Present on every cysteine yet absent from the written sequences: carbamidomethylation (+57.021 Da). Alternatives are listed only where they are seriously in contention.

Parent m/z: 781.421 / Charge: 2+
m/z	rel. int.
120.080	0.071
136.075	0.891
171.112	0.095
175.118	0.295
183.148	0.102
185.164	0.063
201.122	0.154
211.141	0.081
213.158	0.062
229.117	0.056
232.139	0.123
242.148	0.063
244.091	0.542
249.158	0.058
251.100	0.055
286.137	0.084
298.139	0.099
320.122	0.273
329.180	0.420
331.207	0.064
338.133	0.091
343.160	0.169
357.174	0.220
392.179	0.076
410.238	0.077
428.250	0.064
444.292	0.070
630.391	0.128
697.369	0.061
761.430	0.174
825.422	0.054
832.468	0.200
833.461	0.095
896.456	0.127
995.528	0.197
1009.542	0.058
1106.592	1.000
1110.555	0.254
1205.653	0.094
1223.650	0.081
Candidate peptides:
1. AGDIVPLAQFFLDR	99%
Modifications: none | Matched intensity: 45% | Bonds covered: 8 of 13 | Organism: Nitrospira moscoviensis | Observed mass: 1560.827 Da | Order not fixed by the main ion series: A1-D3, F10-D13
Ion assignments: y9 at 1106.592; b3 at 244.091; a4 at 329.180; y1 at 175.118; b4 at 357.174; y7 at 896.456; y10 at 1205.653; int GDI at 286.137; int PLAQ at 410.238; imm. F at 120.080; y5 at 697.369; y8 at 1009.542; y6 at 825.422
Likely also present: SSYLDYAMSVIVGR [z=2] - y2 at 232.139; y3 at 331.207; b3 at 338.133; y4 at 444.292; y6 at 630.391; y7 at 761.430; y8 at 832.468; y9 at 995.528; y10 at 1110.555

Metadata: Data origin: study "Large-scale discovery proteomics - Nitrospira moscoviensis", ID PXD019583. The analysed material came from Nitrospira moscoviensis. Recorded for this sample: run type: fraction series; strain: M-1; genome: NZ_CP011801.1; material: cells; medium: NOB mineral salts medium with nitrite; setting: membrane bioreactor, steady state; extract: soluble protein fraction, high pH reversed-phase fractionated; fraction: high pH fraction 7. Enzyme used for proteolysis: trypsin. Acquired on Q Exactive.